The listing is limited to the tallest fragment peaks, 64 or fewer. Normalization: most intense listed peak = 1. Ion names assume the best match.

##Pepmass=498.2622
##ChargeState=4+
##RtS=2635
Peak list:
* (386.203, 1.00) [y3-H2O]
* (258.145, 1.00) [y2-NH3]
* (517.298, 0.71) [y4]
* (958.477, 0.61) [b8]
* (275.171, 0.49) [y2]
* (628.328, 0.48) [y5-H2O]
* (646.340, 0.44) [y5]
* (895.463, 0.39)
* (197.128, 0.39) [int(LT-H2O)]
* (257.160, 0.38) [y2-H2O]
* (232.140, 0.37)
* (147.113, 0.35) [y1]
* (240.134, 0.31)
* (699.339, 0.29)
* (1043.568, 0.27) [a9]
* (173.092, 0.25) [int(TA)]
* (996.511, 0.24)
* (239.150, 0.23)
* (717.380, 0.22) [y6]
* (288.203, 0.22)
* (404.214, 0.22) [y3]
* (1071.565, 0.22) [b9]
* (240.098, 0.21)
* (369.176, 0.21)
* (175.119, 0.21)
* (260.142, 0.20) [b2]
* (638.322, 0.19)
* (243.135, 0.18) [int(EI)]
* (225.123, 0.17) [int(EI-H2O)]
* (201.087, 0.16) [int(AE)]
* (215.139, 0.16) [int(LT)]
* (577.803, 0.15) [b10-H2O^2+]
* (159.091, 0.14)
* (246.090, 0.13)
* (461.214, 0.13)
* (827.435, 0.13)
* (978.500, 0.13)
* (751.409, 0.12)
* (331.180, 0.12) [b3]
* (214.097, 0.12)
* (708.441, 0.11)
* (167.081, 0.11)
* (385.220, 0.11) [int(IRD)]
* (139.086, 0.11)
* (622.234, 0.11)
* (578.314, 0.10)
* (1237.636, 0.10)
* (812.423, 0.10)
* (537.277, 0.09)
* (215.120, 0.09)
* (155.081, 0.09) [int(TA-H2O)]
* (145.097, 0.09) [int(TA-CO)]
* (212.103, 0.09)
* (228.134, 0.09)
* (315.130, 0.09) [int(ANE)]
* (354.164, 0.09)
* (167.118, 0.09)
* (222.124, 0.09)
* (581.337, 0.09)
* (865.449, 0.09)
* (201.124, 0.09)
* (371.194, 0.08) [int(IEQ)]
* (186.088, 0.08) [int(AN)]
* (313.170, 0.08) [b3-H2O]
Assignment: MKANEIRDLTTAEIEQK, probability 0.65; or MKANELRDLTTAEIEQK, probability 0.35
Leucine and isoleucine cannot be told apart here.
Measured neutral mass: 1989.020 Da
Further peaks fit a co-eluting peptide: MNLTQFSR (2+), giving y1 175.119, b2 246.090, y4 537.277, y5 638.322, y6 751.409, y7 865.449

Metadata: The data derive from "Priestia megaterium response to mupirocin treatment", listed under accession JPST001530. Sample source (organism): Priestia megaterium NBRC 15308 = ATCC 14581. Recorded for this sample: strain: NBRC 15308 (ATCC 14581). For digestion, trypsin was used. MS used: Q Exactive.